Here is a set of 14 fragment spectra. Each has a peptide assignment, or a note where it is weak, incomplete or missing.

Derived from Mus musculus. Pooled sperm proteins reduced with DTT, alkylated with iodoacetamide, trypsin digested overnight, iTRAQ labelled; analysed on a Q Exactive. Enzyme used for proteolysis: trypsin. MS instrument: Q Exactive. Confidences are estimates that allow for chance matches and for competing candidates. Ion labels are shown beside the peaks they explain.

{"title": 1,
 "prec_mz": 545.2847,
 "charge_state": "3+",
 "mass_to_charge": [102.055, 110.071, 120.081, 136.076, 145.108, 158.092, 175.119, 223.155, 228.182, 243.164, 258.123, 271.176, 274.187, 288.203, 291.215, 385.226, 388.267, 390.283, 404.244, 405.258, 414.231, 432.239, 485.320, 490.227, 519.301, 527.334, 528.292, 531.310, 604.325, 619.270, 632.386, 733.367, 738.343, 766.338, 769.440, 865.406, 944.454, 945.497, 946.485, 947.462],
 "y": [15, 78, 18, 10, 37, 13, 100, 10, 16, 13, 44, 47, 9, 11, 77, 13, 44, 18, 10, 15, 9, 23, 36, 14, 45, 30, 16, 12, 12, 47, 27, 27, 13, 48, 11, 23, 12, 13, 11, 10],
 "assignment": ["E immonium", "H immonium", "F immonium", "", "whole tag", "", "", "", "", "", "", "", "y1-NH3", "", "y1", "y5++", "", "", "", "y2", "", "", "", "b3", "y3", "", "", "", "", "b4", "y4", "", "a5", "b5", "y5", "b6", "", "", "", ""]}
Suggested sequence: (itraq4)-SEEEFVHINNK(itraq4)
Match confidence: high, 99%
Lower-ranked matches: -
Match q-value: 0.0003

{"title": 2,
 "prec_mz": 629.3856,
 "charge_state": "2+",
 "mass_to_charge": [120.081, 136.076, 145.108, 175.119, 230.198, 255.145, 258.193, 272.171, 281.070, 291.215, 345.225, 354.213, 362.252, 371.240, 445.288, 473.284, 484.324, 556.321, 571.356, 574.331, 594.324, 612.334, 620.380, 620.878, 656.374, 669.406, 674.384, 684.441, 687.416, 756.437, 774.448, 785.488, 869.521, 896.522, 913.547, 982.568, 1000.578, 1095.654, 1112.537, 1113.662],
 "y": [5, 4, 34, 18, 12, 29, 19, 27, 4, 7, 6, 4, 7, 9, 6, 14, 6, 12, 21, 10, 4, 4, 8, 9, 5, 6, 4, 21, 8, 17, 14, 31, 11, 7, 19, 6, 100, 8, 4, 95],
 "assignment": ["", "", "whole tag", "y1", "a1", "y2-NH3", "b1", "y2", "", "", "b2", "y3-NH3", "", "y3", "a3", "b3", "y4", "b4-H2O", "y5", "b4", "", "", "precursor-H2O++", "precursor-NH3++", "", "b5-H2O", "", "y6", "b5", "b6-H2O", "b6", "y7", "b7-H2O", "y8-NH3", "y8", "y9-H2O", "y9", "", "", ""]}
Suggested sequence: (itraq4)-LSQTLSLVPR
Match confidence: high, 99%
Lower-ranked matches: -
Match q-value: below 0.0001

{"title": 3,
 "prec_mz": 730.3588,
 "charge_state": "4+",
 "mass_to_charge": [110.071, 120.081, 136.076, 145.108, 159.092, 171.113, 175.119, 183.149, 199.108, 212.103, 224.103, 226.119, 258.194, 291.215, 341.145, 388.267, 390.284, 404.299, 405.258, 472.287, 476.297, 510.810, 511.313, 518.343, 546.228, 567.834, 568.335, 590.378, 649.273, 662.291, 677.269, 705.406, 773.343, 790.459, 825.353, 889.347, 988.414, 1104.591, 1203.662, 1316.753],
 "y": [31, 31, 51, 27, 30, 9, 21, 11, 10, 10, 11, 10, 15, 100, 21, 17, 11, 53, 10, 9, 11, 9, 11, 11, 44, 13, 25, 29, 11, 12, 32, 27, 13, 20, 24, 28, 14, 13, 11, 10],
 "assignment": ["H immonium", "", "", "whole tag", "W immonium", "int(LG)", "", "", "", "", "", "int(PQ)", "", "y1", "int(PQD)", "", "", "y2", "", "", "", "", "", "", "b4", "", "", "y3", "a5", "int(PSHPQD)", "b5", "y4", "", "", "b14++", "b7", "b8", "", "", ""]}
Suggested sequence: (itraq4)-DDGNMPDVPSHPQDPLGPSLDWLK(itraq4)
Match confidence: fairly high, 90%
Lower-ranked matches: -
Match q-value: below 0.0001

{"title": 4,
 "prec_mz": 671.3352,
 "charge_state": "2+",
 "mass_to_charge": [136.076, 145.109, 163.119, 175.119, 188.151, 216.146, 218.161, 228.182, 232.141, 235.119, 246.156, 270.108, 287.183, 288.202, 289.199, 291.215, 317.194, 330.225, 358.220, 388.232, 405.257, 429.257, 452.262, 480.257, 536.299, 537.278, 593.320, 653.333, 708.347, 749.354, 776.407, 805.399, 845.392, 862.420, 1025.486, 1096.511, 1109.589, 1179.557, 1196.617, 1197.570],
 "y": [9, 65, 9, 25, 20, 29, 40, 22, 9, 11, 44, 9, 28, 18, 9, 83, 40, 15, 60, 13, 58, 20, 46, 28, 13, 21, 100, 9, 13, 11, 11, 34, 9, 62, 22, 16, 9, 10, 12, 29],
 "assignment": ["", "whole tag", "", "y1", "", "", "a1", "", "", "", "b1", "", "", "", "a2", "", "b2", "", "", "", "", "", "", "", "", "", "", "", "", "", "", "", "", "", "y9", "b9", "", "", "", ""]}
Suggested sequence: (itraq4)-TAGITNFC(cam)SAR
Match confidence: fairly high, 85%
Lower-ranked matches: -
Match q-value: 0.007

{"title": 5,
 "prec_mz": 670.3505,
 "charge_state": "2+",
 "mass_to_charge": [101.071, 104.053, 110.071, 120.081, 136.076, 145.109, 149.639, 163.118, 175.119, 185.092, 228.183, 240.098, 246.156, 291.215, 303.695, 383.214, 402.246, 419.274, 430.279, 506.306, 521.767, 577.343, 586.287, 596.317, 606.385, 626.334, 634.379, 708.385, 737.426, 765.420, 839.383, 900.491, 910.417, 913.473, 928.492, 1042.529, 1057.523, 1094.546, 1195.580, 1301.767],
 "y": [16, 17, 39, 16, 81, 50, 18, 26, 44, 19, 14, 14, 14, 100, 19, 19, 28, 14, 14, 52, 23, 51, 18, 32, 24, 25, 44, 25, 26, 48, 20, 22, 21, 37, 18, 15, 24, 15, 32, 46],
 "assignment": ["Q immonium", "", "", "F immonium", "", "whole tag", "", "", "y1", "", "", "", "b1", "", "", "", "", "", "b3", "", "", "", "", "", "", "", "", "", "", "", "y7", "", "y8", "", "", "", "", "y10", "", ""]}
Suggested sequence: (itraq4)-TALATQFAC(cam)GR
Match confidence: fairly high, 90%
Lower-ranked matches: -
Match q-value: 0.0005

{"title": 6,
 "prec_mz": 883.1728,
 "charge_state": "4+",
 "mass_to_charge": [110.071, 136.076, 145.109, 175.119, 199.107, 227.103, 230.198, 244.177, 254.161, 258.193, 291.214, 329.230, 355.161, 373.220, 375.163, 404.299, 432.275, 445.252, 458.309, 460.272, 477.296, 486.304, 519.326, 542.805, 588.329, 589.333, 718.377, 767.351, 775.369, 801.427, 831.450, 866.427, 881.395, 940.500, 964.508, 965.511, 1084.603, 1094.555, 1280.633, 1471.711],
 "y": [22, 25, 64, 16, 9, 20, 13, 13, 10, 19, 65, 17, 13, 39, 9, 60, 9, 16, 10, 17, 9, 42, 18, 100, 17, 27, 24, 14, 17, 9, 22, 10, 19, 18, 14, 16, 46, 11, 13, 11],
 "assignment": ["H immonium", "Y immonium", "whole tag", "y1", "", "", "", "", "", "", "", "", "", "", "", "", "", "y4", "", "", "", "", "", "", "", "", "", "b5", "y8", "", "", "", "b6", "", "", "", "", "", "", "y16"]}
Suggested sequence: (itraq4)-C(cam)FSIDNPGYEPEVVAVHPGGDTVAVGGTDGNVR
Match confidence: low, 60%
Lower-ranked matches: -

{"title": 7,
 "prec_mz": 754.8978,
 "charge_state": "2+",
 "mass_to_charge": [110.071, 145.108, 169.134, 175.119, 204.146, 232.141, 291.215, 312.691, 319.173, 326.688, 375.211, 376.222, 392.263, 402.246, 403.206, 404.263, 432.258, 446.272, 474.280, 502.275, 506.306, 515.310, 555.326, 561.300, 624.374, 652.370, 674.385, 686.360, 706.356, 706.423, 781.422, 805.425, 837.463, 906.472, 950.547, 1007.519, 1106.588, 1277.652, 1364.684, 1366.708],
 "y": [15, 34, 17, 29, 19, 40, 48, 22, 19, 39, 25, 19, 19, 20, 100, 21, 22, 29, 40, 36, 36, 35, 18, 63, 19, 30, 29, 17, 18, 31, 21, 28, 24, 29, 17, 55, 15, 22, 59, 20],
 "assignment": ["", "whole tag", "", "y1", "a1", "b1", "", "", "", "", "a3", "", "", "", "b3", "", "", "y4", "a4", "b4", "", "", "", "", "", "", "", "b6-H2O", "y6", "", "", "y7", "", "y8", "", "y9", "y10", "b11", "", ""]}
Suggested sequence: (itraq4)-SGNVTTVMETIGR
Match confidence: high, 99%
Lower-ranked matches: -
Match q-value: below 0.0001

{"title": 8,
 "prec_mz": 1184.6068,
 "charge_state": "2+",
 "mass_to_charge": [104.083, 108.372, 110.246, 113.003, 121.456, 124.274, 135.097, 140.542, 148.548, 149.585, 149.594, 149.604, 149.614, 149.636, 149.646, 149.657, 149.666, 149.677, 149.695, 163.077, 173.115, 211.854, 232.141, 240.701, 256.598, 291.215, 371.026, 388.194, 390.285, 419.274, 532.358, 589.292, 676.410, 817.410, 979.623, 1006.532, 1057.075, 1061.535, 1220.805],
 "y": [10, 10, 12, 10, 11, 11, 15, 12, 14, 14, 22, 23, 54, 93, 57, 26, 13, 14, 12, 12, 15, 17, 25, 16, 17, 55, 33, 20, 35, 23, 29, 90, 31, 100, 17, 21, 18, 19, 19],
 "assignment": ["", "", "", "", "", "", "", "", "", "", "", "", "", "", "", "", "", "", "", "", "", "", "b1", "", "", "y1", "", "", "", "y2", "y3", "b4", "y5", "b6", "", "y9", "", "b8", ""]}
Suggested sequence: (itraq4)-SLEDIDMLLTSGSADGSLQK(itraq4)
Match confidence: fairly high, 90%
Lower-ranked matches: -
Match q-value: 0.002

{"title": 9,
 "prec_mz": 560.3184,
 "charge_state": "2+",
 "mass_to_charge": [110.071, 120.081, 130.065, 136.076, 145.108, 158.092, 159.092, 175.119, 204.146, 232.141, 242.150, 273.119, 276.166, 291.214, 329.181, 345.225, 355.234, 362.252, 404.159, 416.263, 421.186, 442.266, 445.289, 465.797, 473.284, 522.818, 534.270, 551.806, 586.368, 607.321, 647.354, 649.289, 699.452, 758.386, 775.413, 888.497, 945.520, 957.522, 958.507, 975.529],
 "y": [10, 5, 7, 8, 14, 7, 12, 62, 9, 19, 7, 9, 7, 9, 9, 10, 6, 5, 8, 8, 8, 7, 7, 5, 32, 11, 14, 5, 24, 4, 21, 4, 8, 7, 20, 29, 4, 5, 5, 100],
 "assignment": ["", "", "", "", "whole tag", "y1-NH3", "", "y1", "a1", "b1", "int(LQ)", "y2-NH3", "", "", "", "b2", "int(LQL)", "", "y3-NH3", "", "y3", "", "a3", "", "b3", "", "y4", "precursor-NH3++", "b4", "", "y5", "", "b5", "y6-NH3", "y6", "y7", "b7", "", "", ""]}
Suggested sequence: (itraq4)-SLQLLMDR
Match confidence: high, 99%
Lower-ranked matches: -
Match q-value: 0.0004

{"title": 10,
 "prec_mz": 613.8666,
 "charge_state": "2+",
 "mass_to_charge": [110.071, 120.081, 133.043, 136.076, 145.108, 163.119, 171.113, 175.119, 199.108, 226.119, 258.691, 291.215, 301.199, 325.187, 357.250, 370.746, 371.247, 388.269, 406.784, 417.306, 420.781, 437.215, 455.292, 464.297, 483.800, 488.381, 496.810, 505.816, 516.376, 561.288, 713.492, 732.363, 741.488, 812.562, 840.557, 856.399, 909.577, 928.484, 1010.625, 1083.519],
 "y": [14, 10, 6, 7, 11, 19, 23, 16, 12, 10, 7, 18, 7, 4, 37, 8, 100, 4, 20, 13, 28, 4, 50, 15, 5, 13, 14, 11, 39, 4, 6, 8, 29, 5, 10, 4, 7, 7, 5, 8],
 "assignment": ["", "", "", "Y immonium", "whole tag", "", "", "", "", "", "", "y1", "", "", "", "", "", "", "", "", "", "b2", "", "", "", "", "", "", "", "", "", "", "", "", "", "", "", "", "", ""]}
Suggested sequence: (itraq4)-EYIVSSLK(itraq4)
Match confidence: low, 60%
Lower-ranked matches: (itraq4)-YLEVMRK(itraq4) [very low, 30%]

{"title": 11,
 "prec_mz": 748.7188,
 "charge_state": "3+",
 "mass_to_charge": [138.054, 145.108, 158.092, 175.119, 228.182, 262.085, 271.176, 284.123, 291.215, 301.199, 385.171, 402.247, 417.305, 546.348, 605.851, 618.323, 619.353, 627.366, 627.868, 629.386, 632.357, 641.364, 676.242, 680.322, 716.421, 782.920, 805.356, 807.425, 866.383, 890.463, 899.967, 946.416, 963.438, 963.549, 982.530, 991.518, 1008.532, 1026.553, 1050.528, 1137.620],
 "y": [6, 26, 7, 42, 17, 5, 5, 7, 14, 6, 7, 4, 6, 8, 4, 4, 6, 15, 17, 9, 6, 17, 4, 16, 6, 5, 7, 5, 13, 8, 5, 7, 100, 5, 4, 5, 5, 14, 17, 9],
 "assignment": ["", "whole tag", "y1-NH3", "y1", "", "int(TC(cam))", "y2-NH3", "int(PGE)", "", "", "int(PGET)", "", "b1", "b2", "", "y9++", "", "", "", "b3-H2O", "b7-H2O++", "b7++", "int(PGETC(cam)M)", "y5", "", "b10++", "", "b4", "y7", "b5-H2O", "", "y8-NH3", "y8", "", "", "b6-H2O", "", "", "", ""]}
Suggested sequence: (itraq4)-K(itraq4)ETC(cam)TTK(itraq4)PGETC(cam)MIR
Match confidence: high, 99%
Lower-ranked matches: -
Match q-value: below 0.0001

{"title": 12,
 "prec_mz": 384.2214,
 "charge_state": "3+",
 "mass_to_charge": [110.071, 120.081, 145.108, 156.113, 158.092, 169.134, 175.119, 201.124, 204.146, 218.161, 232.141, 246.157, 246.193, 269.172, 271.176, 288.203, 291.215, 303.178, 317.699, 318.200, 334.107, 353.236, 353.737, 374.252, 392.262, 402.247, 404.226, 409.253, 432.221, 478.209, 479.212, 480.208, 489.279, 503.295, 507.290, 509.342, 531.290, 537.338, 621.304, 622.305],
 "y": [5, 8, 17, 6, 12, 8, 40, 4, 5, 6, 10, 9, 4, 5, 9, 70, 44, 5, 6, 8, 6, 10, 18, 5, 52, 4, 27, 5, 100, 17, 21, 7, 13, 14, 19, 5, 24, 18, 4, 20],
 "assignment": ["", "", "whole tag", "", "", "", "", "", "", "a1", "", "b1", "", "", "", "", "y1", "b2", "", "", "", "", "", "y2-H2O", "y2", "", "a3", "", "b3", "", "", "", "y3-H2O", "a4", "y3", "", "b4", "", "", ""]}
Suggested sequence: (itraq4)-TGEVIDTK(itraq4)
Match confidence: high, 99%
Lower-ranked matches: -
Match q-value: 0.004

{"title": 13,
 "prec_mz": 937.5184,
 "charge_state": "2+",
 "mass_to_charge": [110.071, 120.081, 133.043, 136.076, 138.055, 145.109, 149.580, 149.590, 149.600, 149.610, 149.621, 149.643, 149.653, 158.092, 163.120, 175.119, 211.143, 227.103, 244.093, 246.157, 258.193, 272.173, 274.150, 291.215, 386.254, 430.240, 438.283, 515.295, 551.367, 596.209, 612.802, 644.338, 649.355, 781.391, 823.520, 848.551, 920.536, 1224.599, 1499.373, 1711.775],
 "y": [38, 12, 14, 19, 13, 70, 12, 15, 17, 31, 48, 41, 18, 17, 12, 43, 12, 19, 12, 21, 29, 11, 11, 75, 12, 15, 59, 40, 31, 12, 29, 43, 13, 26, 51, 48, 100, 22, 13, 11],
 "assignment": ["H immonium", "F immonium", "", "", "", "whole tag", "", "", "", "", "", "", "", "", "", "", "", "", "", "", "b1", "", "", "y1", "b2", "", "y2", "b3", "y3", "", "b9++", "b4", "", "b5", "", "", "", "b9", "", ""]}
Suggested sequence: (itraq4)-LQEEHSLQDVIFK(itraq4)
Match confidence: high, 99%
Lower-ranked matches: -
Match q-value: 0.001

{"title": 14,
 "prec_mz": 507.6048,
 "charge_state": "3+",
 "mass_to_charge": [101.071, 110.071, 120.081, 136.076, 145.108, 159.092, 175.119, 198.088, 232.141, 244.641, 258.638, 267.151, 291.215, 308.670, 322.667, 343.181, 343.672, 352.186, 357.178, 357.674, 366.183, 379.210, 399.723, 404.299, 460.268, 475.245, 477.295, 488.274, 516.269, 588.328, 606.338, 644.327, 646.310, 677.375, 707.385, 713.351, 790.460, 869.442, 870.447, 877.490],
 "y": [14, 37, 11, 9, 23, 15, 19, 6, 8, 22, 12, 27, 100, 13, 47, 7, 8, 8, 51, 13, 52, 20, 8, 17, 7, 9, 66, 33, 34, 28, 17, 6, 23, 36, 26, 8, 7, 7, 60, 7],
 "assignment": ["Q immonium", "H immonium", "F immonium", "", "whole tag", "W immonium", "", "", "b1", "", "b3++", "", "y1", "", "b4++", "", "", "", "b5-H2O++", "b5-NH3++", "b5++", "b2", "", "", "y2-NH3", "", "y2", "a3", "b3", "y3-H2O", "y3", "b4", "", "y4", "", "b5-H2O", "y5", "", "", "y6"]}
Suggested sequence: (itraq4)-SFHQSLAEWK(itraq4)
Match confidence: fairly high, 90%
Lower-ranked matches: -
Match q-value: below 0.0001